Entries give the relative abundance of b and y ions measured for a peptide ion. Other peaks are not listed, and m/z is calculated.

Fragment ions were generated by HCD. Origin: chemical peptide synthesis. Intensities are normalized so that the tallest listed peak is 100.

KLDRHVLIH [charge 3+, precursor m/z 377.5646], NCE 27
156.077 100 y1
269.161 14 y2
309.690 4 y5²⁺
325.690 3 b5²⁺
357.213 2 b3
375.224 7 b6²⁺
382.245 8 y3
387.740 10 y6²⁺
431.767 14 b7²⁺
445.254 21 y7²⁺
481.313 3 y4
488.309 4 b8²⁺
501.796 57 y8²⁺
862.526 1 b7

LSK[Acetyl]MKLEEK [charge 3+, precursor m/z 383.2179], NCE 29
147.113 32 y1
201.123 4 b2
276.155 16 y2
371.229 5 b3
405.198 11 y3
474.265 31 y7²⁺
501.270 1 b8²⁺
502.269 6 b4
517.781 100 y8²⁺
518.282 41 y4
630.364 10 b5
646.377 19 y5
777.417 41 y6

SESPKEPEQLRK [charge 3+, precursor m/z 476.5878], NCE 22
217.082 47 b2
272.682 6 y4²⁺
304.114 11 b3
385.730 22 y6²⁺
416.298 3 y3
442.703 2 b8²⁺
514.298 5 y8²⁺
544.357 5 y4
562.825 41 y9²⁺
606.341 100 y10²⁺
641.325 2 b11²⁺
658.304 6 b6
670.862 3 y11²⁺
770.452 2 y6
884.400 2 b8

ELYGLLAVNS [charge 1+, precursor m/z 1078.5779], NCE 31
220.093 26 y2
243.134 37 b2
463.219 48 b4
576.303 100 b5
689.387 29 b6
760.424 40 b7

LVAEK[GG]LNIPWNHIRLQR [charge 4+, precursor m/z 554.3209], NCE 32
175.119 3 y1
213.160 10 b2
284.197 2 b3
407.232 7 y9³⁺
468.778 3 y7²⁺
548.307 4 b13³⁺
561.818 10 y8²⁺
601.348 6 y13³⁺
610.344 100 y9²⁺
644.362 1 y14³⁺
655.377 1 b5
666.886 9 y10²⁺
668.041 5 y15³⁺
701.064 2 y16³⁺
723.907 24 y11²⁺
780.450 22 y12²⁺
882.504 5 b7
901.518 4 y13²⁺
966.040 2 y14²⁺
995.588 1 b8

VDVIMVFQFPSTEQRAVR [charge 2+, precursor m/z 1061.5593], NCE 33
175.119 25 y1
215.103 10 b2
314.171 40 b3
345.224 10 y3
427.255 25 b4
522.283 10 y9²⁺
558.296 25 b5
629.384 15 y5
657.364 10 b6
733.381 10 y12²⁺
848.435 15 y14²⁺
904.977 5 y15²⁺
932.491 5 b8
954.512 100 y16²⁺
1043.559 25 y9
1190.628 10 y10
1318.686 5 y11
1465.755 10 y12

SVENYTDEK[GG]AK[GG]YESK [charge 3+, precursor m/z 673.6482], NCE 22
147.113 2 y1
187.108 24 b2
234.145 4 y2
316.150 5 b3
363.187 1 y3
526.251 5 y4
541.285 1 y7²⁺
593.257 3 b5
605.807 4 y8²⁺
663.320 4 y9²⁺
713.844 14 y10²⁺
768.389 3 y5
795.376 12 y11²⁺
809.331 2 b7
839.426 4 y6
852.397 28 y12²⁺
893.400 3 b13²⁺
916.919 100 y13²⁺
966.453 1 y14²⁺

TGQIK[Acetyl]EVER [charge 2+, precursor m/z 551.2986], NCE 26
159.076 12 b2
175.119 12 y1
287.135 56 b3
304.162 13 y2
351.693 5 y5²⁺
400.219 15 b4
403.230 16 y3
408.235 10 y6²⁺
472.264 26 y7²⁺
500.775 11 y8²⁺
532.273 40 y4
570.325 9 b5
699.367 5 b6
702.378 100 y5
798.436 4 b7
815.462 73 y6
927.478 2 b8
943.521 10 y7
1000.542 5 y8

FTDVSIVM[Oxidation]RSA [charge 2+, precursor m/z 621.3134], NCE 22
177.087 2 y2
249.123 29 b2
333.188 9 y3
364.150 36 b3
390.208 1 y7²⁺
439.742 3 y8²⁺
463.219 31 b4
480.223 20 y4
497.255 4 y9²⁺
533.273 9 b9²⁺
547.779 6 y10²⁺
550.251 13 b5
576.790 20 b10²⁺
579.292 52 y5
663.335 9 b6
692.376 28 y6
762.403 4 b7
779.408 100 y7
878.476 17 y8
909.439 3 b8
993.503 50 y9
1065.540 2 b9
1094.551 6 y10